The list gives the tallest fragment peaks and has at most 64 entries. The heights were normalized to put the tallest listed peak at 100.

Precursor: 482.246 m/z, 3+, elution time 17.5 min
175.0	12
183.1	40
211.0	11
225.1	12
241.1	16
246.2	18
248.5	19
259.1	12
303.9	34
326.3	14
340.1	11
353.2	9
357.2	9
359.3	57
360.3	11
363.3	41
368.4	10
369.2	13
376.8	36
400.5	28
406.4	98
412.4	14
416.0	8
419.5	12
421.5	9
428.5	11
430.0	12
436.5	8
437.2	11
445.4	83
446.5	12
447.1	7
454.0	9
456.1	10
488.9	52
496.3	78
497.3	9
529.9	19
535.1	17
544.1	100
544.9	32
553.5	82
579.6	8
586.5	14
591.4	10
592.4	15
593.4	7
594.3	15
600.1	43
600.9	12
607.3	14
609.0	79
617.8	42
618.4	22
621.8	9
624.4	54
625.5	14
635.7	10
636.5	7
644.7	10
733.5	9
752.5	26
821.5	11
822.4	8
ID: (pyro)-QVEESHKQHLAR
Assignment confidence: 99%
Competing matches: none
Formula: C61H97N21O20
Explained intensity: 50%
Backbone bonds with an ion: 10 of 11
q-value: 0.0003
Residues the ladder does not order: Q1-V2
Identified fragments: y1 175.0, y2 246.2, y3 359.3, y4 496.3, y5 624.4, y6 752.5, y6++ 376.8, y7++ 445.4, y8++ 488.9, y9++ 553.5, y10++ 617.8, b3 340.1, b9++ 544.1, b10++ 600.1, y7-H2O++ 436.5, a2 183.1, y3 isotope 360.3, y4 isotope 497.3, y5 isotope 625.5

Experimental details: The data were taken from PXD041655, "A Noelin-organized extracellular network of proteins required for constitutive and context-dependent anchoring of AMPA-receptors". Organisms in this study: Mus musculus and Rattus norvegicus. Recorded for this sample: method: Orbitrap Elite, nanoLC-MS/MS, CID top-10, positive; genotype: wild type; treatment: affinity purification with anti-GluA1-4 antibody mix. Peptides were produced with trypsin as the protease. Fragmented using CID. Expect fragment mass errors of up to 0.5 m/z.